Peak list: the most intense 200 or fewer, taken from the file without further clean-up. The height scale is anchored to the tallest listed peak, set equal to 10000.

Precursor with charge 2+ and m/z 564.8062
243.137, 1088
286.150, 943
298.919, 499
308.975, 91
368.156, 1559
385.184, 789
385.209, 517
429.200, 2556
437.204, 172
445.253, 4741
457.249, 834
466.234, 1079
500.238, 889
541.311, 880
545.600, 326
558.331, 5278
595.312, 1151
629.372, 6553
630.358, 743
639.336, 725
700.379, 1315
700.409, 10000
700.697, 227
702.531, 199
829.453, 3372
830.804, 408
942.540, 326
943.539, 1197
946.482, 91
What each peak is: 445.25 y4, 558.33 y5 +L, 629.37 y6 +A, 700.41 y7 +A, 829.45 y8 +E, 942.54 y9 +L, 429.20 b4, 500.24 b5 +A, 286.15 y2-17, 541.31 y5-17, 385.21 internal LEAA
What it could be: {"ADLEAALAAQR": 0.99}
Calculated mass: 1127.5935 Da; Precursor mass error: +3.9 ppm; Share of listed intensity explained: 74%; Bonds covered: 6 of 10; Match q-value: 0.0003; From protein: Uncharacterized protein (CHLRE_18g749797v5, A0A2K3CNK3); Protein positions: 1252-1262; Protein's organism: Chlamydomonas reinhardtii; Precursor neutral mass: 1127.598 Da

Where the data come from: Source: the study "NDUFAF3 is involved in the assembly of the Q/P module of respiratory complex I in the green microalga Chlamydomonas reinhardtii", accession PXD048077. In terms of species, the sample is from Chlamydomonas reinhardtii. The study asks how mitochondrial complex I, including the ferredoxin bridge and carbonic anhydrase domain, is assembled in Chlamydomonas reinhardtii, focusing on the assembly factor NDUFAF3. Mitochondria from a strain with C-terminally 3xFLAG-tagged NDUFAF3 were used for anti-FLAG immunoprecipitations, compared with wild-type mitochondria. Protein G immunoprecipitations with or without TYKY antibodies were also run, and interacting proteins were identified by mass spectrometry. Experimental condition: material: purified mitochondria; extract: immunoprecipitation eluate. Peptides were generated by digestion with trypsin. MS instrument: Q Exactive.